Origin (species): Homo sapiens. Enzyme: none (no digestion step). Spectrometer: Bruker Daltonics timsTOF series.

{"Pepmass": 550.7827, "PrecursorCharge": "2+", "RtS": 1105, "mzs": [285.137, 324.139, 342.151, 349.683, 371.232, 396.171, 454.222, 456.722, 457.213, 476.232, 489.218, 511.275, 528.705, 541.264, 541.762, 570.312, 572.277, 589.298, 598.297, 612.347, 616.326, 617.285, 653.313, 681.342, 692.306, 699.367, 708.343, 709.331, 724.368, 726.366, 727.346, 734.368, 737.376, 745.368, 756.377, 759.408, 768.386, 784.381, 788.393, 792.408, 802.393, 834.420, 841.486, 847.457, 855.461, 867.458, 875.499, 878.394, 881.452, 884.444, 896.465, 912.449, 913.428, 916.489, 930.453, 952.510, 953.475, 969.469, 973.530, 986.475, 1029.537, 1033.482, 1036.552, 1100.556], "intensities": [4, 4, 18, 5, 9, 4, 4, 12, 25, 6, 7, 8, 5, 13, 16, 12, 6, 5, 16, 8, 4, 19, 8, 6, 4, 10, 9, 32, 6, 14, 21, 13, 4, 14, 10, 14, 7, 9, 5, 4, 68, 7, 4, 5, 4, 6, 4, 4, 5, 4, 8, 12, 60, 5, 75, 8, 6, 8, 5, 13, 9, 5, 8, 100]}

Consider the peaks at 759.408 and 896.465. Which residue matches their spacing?
The observed gap, 137.057, agrees with the residue mass of histidine (H), 137.059.

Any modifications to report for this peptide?
No, there is none to report.

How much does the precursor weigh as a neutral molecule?
A neutral mass of 1099.551 Da follows from (m/z − 1.00728) × 2.

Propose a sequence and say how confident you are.
AVQGKQFHW [almost certain]

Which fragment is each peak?
precursor 1100.556 | y7 930.453 | y6 802.393 | y7-NH3 913.428 | y7-NH3^2+ 457.213 | y4 617.285 | y2 342.151 | precursor-H2O^2+ 541.762 | y5 745.368 | b7 759.408 | y8 1029.537 | b8 896.465 | b6 612.347 | y3 489.218 | int(FH) 285.137 | y2-H2O 324.139

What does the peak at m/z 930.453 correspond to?
Assignment for m/z 930.453: y7, i.e. the last 7 residues (QGKQFHW), charge 1+.